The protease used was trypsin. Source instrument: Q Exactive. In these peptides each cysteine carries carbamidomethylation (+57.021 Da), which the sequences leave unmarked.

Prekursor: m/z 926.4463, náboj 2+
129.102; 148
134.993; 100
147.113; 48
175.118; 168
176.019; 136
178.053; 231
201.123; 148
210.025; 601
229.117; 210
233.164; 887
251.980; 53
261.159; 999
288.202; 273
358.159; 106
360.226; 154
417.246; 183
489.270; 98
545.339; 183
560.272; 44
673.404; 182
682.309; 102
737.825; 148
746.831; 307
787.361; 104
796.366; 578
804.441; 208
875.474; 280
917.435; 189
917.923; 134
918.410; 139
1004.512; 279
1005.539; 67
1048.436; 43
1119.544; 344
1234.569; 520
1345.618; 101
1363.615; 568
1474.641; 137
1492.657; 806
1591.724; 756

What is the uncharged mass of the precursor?
1850.878 Da, which is the difference m/z − 1.00728 multiplied by 2.

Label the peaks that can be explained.
y1 (175.118), int. VE-CO (201.123), int. VE (229.117), a2 (233.164), b2 (261.159), y2 (288.202), int. VEE (358.159), b3 (360.226), y3 (417.246), b4 (489.270), y4 (545.339), y9^2 (560.272), y5 (673.404), y11^2 (682.309), y12-H2O^2 (737.825), y12^2 (746.831), y13-H2O^2 (787.361), y13^2 (796.366), y6 (804.441), y7 (875.474), precursor-H2O^2 (917.435), precursor-NH3^2 (917.923), y8 (1004.512), b9 (1048.436), y9 (1119.544), y10 (1234.569), y11 (1363.615), y12-H2O (1474.641), y12 (1492.657), y13 (1591.724)

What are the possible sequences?
FIVEEDDEAMQKELR [almost certain, 99%]

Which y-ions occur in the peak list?
y1, y2, y3, y4, y5, y6, y7, y8, y9, y10, y11, y12 and y13.

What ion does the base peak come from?
It is b2 at m/z 261.159: the first 2 residues (FI), charge 1+.

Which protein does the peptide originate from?
Troponin C, isoform 2 (TpnC47D, P47948), residues 79 to 93.

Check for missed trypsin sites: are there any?
No cut occurred after K12, so the count is 1.